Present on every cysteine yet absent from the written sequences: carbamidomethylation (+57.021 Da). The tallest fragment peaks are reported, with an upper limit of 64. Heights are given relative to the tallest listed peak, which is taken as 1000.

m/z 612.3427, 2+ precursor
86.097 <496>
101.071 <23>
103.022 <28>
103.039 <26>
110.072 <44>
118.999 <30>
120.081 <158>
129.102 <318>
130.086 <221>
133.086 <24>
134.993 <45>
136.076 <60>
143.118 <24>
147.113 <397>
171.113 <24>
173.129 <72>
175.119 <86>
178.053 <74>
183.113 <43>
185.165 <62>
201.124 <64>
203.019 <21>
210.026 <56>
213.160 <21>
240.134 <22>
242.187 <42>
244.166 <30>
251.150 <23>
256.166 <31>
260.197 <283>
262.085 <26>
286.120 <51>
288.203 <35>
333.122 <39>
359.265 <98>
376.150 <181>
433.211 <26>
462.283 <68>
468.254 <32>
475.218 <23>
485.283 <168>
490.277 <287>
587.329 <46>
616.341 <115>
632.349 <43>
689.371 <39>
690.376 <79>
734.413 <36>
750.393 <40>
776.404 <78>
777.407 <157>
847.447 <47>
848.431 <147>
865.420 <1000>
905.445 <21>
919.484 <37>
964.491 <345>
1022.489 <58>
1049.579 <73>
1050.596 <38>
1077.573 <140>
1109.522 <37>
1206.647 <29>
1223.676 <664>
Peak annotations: 147.113 is y(1) | 260.197 is y(2) | 359.265 is y(3) | 734.413 is y(6) | 490.277 is b(4) | 587.329 is b(5) | 750.393 is b(6) | 865.420 is b(7) | 433.211 is b(7)++ | 964.491 is b(8) | 1077.573 is b(9) | 129.102 is y(1)-H2O | 130.086 is y(1)-NH3 | 242.187 is y(2)-H2O | 462.283 is a(4) | 1049.579 is a(9) | 1223.676 is precursor | 185.165 is internal VL-CO | 213.160 is internal VL | 376.150 is internal PYD | 475.218 is internal PYDV | 86.097 is immonium L/I | 136.076 is immonium Y
Best match: RGYIPYDVLK, high
Modified residues: none; Molecular formula: C58H90N14O15; Theoretical neutral mass: 1222.6710 Da; Explained intensity: 69%; Bonds covered: 6 of 9; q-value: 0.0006; Observed mass: 1222.671 Da; Residues the ladder does not order: R1-I4

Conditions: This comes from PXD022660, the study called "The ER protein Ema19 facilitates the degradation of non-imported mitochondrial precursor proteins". Species in the dataset: Chlamydomonas reinhardtii and Saccharomyces cerevisiae. Sample details: material: cell lysate; medium: full medium with 2% glucose; extract: GFP-Trap co-immunoprecipitation, on-bead tryptic digest. Protease: trypsin. Measured on Q Exactive HF. Multiply charged fragments may be listed at their singly charged m/z, since the data were charge-deconvoluted.